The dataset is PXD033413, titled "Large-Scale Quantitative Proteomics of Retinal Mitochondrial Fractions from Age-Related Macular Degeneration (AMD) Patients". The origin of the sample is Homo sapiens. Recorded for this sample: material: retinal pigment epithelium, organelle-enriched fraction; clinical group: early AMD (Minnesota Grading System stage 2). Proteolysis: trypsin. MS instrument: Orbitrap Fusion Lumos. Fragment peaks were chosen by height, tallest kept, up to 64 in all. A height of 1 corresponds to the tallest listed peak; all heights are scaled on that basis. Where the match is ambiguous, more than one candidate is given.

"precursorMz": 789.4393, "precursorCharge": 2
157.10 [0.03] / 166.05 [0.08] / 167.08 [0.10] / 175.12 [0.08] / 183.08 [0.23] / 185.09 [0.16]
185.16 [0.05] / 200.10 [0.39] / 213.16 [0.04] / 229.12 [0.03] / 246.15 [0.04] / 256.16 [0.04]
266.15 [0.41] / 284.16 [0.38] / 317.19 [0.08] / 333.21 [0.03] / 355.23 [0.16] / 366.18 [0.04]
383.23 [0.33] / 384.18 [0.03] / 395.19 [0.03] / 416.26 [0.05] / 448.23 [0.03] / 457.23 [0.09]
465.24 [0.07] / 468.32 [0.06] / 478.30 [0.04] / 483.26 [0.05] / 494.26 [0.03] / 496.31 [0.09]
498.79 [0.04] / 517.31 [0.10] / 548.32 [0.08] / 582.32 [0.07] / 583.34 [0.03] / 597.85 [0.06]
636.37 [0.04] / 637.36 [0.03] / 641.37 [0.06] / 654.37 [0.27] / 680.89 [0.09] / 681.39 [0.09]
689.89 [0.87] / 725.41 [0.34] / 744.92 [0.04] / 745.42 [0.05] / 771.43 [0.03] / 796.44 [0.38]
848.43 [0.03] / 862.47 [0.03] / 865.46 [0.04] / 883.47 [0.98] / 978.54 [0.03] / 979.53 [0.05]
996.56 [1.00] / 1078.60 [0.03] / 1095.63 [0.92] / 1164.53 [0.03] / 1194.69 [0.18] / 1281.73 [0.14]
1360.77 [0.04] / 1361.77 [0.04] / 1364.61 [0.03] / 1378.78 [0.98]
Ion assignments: y1+ = 175.12; y2+ = 246.15; y3+ = 317.19; y4+ = 416.26; y5+ = 517.31; y6+ = 654.37; y7+ = 725.41; y8+ = 796.44; y9+ = 883.47; y10+ = 996.56; y10++ = 498.79; y11+ = 1095.63; y11++ = 548.32; y12+ = 1194.69; y12++ = 597.85; y13+ = 1281.73; y13++ = 641.37; y14+ = 1378.78; y14++ = 689.89; b2+ = 200.10; b4+ = 384.18; b5+ = 483.26; b6+ = 582.32; y9-H2O+ = 865.46; y10-H2O+ = 978.54; y10-NH3+ = 979.53; y11-NH3+ = 1078.60; y14-H2O+ = 1360.77; y14-H2O++ = 680.89; y15-H2O++ = 744.92; y15-NH3++ = 745.42; b2-NH3+ = 183.08; b4-H2O+ = 366.18; b5-H2O+ = 465.24; int. PS-CO = 157.10; int. PS-H2O = 167.08; int. PS = 185.09; int. VL-CO = 185.16; int. VL = 213.16; int. PSV-H2O = 266.15; int. PSV = 284.16; int. PSVV = 383.23; int. PSVVL = 496.31; y14-H2O++ isotope = 681.39; y14-H2O+ isotope = 1361.77
Putative IDs:
- AQPSVVLSAAHTVAAR [99%]
Modifications: none
Molecular formula: C68H116N22O21
Calculated mass: 1576.8685 Da
Mass error: -2.8 ppm
Matched intensity: 92%
Cleavages seen: 14 of 15
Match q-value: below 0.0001